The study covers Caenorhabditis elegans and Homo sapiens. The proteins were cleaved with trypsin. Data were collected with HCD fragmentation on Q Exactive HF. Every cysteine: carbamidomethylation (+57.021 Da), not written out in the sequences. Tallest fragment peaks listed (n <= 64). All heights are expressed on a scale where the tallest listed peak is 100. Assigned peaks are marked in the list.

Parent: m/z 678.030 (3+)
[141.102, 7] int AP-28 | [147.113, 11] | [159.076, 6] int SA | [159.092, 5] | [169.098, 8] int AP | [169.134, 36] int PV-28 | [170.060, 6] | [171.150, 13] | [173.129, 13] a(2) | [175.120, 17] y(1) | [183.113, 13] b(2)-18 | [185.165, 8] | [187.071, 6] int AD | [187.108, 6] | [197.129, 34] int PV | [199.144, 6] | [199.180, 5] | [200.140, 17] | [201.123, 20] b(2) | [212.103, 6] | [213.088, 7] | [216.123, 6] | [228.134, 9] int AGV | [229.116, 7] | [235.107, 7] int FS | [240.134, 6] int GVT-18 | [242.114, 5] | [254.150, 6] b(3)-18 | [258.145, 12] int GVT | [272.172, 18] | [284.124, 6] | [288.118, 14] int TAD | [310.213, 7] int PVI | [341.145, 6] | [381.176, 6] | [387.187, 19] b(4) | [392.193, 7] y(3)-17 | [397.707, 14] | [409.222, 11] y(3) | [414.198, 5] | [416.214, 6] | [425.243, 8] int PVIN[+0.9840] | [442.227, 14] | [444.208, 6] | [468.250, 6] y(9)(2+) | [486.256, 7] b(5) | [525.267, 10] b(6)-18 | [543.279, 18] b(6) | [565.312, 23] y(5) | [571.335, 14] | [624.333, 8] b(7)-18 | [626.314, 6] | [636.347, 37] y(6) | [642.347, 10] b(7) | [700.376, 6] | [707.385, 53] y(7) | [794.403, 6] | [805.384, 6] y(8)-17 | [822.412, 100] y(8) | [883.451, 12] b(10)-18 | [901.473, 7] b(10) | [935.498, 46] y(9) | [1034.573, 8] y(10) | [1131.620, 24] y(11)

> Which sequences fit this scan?
VTADVGVTSAPVIN[+0.9840]AAGVFSR 99%